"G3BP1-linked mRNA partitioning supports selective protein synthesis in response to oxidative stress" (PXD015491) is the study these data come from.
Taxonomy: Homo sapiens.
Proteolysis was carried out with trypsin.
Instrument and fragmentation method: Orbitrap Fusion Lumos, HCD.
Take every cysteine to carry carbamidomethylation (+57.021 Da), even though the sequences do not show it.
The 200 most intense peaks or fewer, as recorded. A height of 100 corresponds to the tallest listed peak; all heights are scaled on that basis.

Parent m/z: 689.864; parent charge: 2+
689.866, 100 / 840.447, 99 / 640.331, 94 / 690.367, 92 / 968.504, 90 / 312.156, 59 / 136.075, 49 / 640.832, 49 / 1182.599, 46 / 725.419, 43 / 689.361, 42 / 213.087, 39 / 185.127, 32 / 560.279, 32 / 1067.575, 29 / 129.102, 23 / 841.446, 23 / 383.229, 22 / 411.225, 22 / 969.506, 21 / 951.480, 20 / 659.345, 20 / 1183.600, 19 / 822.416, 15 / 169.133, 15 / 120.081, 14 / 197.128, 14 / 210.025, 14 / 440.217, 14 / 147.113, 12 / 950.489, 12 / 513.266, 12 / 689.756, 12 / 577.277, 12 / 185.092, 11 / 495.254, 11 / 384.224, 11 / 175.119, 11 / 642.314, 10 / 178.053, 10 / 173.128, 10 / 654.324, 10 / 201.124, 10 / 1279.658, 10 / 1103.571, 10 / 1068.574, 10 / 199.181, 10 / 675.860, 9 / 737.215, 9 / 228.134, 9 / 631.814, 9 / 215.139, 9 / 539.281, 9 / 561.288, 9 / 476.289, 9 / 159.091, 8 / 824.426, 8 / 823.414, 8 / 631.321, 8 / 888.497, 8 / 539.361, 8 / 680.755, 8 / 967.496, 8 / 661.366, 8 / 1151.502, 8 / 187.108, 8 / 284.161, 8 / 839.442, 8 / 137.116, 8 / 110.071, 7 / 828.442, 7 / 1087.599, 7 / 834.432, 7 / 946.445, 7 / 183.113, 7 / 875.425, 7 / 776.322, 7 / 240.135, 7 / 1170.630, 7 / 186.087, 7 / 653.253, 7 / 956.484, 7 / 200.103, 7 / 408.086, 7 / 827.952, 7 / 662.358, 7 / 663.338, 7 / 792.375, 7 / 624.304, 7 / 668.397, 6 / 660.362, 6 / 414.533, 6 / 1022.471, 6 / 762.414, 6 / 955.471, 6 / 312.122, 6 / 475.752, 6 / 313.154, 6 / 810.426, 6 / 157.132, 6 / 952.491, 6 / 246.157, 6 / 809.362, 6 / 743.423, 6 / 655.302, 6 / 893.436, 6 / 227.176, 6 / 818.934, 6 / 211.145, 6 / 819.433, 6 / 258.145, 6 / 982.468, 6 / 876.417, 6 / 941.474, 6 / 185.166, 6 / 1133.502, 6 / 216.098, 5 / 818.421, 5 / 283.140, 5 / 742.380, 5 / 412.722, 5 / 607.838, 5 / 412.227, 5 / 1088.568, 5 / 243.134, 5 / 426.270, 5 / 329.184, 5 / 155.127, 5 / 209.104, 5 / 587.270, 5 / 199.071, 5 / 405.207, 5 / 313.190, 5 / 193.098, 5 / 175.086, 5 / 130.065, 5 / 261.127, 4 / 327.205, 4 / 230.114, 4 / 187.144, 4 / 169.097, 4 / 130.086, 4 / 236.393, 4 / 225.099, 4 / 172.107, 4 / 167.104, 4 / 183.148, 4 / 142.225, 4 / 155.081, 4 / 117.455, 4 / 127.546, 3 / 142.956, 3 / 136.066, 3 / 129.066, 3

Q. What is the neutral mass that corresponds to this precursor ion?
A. Result 1377.713 Da; calc: (m/z − 1.00728) × 2.

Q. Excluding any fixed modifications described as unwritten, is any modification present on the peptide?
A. The answer is yes: a heavy SILAC label on R12.

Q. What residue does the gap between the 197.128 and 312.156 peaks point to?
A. The gap comes to 115.028. The residue that fits is aspartate (D), residue mass 115.027.

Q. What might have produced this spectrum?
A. VPDVQDGELQLR[+10.0083]
Match confidence: 0.99

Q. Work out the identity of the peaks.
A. 689.866: precursor 2+; 840.447: y7; 640.331: y11 2+; 690.367: precursor 2+ M+1; 968.504: y8; 312.156: b3; 640.832: y11 2+ M+1; 1182.599: y10; 725.419: y6; 213.087: int. PD; 185.127: y1; 1067.575: y9; 841.446: y7 M+1; 383.229: a4; 411.225: b4; 969.506: y8 M+1; 951.480: y8-NH3; 1183.600: y10 M+1; 169.133: a2; 197.128: b2; 440.217: int. PDVQ; 950.489: y8-H2O; 185.092: int. PD-CO; 1279.658: y11; 1068.574: y9 M+1; 228.134: int. VQ; 631.814: y11-NH3 2+; 215.139: int. EL-CO; 539.281: b5; 631.321: y11-H2O 2+; 284.161: a3; 668.397: y5; 475.752: y8-H2O 2+; 952.491: y8-NH3 M+1; 412.227: b4 M+1; 243.134: int. EL; 426.270: y3

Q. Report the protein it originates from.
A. Isoform 3 of Plectin (PLEC, Q15149-3), residues 292 to 303.

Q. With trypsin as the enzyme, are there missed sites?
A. Zero.

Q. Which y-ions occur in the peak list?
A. y1, y3, y5, y6, y7, y8, y9, y10 and y11.

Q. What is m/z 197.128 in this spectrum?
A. mz=197.128; ion=b2; description=the first 2 residues (VP), charge 1+